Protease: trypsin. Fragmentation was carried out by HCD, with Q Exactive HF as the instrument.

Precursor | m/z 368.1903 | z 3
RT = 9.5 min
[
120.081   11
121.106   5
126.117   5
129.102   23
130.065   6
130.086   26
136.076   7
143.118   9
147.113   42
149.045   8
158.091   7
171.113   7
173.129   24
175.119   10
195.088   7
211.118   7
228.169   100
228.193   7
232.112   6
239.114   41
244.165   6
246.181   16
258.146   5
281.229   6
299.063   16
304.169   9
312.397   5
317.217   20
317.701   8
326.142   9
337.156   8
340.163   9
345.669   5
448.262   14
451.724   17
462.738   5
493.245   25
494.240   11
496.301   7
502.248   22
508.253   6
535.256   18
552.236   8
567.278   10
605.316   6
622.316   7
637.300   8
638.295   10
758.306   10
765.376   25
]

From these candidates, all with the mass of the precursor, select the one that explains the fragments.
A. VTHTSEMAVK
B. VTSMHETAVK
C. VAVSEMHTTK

Candidate A.

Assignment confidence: secure, 99%
Ion assignments: 129.102 y1-H2O | 130.086 y1-NH3 | 147.113 y1 | 173.129 a2 | 228.169 y2-H2O | 246.181 y2 | 317.217 y3 | 340.163 internal THT | 448.262 y4 | 451.724 y8 2+ | 493.245 y9-H2O 2+ | 502.248 y9 2+ | 508.253 b5-H2O | 637.300 b6-H2O | 765.376 y7